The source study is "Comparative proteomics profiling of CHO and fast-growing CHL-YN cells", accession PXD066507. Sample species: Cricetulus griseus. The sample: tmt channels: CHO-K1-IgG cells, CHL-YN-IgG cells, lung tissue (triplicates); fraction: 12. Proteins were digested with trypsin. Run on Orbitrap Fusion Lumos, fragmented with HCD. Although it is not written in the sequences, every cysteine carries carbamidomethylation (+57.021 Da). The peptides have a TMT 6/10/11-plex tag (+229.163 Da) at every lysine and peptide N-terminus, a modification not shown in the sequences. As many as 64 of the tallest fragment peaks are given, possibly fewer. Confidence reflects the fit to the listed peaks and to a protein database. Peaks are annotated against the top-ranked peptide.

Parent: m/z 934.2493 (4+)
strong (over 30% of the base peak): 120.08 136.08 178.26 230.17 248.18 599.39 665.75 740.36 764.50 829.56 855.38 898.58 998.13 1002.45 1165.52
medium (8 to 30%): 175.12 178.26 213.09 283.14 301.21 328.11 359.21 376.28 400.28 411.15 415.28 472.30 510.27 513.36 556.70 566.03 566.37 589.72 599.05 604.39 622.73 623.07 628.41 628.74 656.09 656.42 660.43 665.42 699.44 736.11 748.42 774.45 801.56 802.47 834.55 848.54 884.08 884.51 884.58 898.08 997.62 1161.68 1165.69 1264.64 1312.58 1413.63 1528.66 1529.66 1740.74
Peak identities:
230.17  whole tag
740.36  y_6
1002.45  y_8
1165.52  y_9
829.56  b_3
998.13  b_12++ 13C
665.75  b_12+++ 13C
855.38  y_7
120.08  immonium F
898.58  b_10++ 13C
599.39  b_10+++ 13C
764.50  b_7++
136.08  immonium Y
623.07  b_11+++ 13C
997.62  b_12++
328.11  int(PDD)
599.05  b_10+++
566.37  b_9+++ 13C
848.54  b_9++
359.21  b_1
665.42  b_12+++
510.27  y_4
1740.74  y_14
415.28  b_3++
566.03  b_9+++
898.08  b_10++
774.45  b_15+++
1312.58  y_10
175.12  y_1
622.73  b_11+++
699.44  int(KPPF)
1413.63  y_11
472.30  b_2
1529.66  y_12 13C
801.56  a_3
213.09  int(PD)
736.11  b_14+++
1528.66  y_12
Best candidate: EIKPPFKPAVAQPDDTFYFDTEFTSR - 99%
Molecular formula: C166[13C]12H264N35[15N]3O49
Calculated monoisotopic mass: 3732.9648 Da
Precursor error: +0.9 ppm
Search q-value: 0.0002
Precursor neutral mass: 3732.968 Da
Residues the ladder does not order: P4-K7, P8-A9, P13-D14, T21-E22, F23-S25